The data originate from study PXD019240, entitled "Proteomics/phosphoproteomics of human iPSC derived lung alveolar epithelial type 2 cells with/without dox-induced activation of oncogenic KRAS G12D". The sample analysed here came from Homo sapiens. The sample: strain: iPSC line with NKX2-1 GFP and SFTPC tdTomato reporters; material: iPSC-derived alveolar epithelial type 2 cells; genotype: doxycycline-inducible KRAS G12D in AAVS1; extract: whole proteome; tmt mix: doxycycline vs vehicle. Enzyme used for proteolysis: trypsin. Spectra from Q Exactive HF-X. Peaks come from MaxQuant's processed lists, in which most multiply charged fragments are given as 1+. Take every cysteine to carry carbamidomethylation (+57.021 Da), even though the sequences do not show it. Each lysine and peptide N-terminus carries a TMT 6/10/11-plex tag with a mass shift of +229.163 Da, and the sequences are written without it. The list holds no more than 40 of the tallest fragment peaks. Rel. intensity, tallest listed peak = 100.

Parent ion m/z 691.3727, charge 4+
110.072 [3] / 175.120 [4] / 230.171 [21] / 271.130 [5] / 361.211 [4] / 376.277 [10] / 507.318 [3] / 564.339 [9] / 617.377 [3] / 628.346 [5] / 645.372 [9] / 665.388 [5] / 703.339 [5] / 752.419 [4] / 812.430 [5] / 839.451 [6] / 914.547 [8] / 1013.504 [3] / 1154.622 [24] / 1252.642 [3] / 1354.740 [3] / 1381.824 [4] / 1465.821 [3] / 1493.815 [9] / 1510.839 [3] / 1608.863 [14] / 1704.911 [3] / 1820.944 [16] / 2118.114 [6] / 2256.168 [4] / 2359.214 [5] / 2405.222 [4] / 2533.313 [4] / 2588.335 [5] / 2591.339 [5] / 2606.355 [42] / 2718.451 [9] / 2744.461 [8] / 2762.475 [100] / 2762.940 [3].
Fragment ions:
376.277 → y1 +K
507.318 → y2 +M
564.339 → y3 +G
665.388 → y4 +T
752.419 → y5 +S
839.451 → y6 +S
1252.642 → y10
1608.863 → y13 +LSR
1820.944 → y15 +PD
2118.114 → y18 +PSL
361.211 → b1 +M
645.372 → b3 +QR
1154.622 → b8
1354.740 → b10 +LS
1510.839 → b11 +R
2256.168 → b19
628.346 → b3-NH3
812.430 → b5-NH3
1493.815 → b11-NH3
1704.911 → b13-NH3
617.377 → a3
2762.475 → precursor
230.171 → cleaved tag
Plausible peptides:
1. MQRPSLPDLSRPNTTSSTGMK (very high)
PTMs: only the fixed ones; Elemental formula: C110[13C]8H202N32[15N]2O37S2; Calculated monoisotopic mass: 2761.4621 Da; Mass error: -0.1 ppm; Bond coverage: 12 of 20; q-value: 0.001; Source protein: WAS/WASL-interacting protein family member 2 (WIPF2, Q8TF74); Position in protein: 151-171; Protein's organism: Homo sapiens; Observed mass: 2761.462 Da; Order not fixed by the main ion series: Q2-R3, P4-L6, P7-D8, L9-S10, P12-T15